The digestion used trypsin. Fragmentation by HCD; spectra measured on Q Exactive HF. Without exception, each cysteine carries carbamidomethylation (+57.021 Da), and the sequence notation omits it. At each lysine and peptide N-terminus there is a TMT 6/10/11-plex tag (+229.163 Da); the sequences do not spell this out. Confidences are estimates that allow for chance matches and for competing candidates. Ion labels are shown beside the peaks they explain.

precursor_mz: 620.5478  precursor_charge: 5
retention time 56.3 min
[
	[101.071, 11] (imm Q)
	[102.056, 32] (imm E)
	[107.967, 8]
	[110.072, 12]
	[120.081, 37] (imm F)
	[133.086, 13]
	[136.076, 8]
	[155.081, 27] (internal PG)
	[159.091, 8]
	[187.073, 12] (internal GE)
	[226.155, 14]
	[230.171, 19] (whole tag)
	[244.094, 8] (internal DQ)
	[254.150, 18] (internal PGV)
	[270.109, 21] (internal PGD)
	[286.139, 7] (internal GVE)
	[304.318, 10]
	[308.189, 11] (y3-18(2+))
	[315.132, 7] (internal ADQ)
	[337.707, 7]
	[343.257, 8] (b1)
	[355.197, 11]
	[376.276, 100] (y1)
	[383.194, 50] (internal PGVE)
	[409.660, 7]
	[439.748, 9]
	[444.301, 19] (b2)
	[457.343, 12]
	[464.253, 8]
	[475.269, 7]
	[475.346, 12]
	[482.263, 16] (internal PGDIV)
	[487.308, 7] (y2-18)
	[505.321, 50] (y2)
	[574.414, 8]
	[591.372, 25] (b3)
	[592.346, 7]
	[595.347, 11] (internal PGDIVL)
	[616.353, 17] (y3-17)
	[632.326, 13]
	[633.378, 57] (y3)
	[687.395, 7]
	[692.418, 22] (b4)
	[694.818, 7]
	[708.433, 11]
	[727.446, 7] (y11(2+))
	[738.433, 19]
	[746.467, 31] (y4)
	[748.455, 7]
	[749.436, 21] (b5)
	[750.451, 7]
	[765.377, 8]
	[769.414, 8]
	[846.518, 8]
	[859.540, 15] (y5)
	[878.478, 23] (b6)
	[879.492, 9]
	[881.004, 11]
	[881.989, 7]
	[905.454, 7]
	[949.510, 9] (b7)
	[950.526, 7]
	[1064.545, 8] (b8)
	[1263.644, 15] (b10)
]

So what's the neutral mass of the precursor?
Neutral mass: 3097.703 Da; formula: (m/z − 1.00728) × 5.

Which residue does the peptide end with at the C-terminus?
Lysine, i.e. K.

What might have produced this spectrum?
ITFTGEADQAPGVEPGDIVLLLQEK (0.99)

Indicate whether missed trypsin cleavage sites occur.
Missed cleavages: none.